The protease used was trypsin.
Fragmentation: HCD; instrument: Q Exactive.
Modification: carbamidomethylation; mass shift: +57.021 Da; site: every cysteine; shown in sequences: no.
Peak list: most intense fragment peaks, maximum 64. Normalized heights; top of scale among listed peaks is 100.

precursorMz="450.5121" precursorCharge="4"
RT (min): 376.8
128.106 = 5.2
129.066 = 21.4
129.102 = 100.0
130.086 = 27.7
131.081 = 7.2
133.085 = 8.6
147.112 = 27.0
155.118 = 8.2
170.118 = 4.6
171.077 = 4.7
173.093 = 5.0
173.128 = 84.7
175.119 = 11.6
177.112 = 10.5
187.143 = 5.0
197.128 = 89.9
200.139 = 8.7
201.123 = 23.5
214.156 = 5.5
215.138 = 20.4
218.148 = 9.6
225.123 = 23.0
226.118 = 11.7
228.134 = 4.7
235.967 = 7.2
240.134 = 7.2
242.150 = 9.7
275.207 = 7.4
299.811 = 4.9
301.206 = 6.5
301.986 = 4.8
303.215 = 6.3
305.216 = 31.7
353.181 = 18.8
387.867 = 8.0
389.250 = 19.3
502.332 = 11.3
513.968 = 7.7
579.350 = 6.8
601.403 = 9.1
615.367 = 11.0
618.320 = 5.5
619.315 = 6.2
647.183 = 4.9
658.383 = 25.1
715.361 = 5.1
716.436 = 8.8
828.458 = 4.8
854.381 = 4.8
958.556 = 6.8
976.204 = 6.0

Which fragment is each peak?
y1 +K	147.112
y2 +K	275.207
y3 +N	389.250
y4 +L	502.332
y5 +V	601.403
y5^2	301.206
y6 +D	716.436
y8 +EI	958.556
y10^2 +AK	579.350
y12^2 +SA	658.383
y1-18	129.102
y1-17	130.086
b2-18	225.123
b3-18	353.181
a2	215.138

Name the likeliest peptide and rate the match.
- ELQISAAKEIDVLNKK, confident

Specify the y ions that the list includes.
y1, y2, y3, y4, y5, y6, y8, y10 and y12.

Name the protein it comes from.
40S ribosomal protein S7 (TRIADDRAFT_63335, B3S2P5, Trichoplax adhaerens), residues 42 to 57.

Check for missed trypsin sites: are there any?
The enzyme failed to cut after K8 and K15, giving a count of 2.